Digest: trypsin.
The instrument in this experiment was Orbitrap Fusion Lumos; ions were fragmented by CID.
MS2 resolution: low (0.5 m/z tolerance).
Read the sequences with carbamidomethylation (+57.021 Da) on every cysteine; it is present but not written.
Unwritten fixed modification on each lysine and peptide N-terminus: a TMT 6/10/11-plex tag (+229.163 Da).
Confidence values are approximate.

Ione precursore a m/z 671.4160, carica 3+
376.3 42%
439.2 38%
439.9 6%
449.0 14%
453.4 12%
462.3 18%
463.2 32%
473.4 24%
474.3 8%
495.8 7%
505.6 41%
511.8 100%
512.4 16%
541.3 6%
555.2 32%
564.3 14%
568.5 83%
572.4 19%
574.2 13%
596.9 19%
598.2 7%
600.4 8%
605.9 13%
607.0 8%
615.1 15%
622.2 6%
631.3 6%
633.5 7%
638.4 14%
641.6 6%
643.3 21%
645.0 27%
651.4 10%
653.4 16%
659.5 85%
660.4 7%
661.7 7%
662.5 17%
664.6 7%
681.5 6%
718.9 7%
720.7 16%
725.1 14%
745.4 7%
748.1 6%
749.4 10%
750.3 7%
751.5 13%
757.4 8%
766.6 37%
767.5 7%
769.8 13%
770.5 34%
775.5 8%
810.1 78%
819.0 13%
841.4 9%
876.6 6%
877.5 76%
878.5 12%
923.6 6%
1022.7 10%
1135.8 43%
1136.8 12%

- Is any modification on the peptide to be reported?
  No modifications to list.

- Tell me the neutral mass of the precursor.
  2011.226 Da, found by subtracting 1.00728 from the m/z and multiplying the difference by 3.

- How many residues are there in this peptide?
  Peptide length = 15 residues.

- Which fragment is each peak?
  y1 = 376.3, y6++ = 439.2, b7-H2O++ = 453.4, b7++ = 462.3, y2 = 463.2, y7++ = 495.8, b8++ = 511.8, y3 = 564.3, b9++ = 568.5, y4-H2O = 633.5, y4 = 651.4, b12++ = 725.1, b13-H2O++ = 766.6, b13++ = 775.5, b14-H2O++ = 810.1, b14++ = 819.0, y6 = 877.5, y6 iso1 = 878.5, b7 = 923.6, b8 = 1022.7, b9 = 1135.8, b9 iso1 = 1136.8

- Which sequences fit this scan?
  1) LGIPVTIVLPESTSK, almost certain

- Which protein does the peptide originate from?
  Serine dehydratase-like (Sdsl, A0A6N3IN21), residues 86 to 100.

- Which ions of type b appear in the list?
  b7, b8, b9, b12, b13 and b14.

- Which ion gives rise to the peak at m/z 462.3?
  Identity of m/z 462.3: b7++ - the first 7 residues (LGIPVTI), charge 2+.

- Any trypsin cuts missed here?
  The peptide contains none.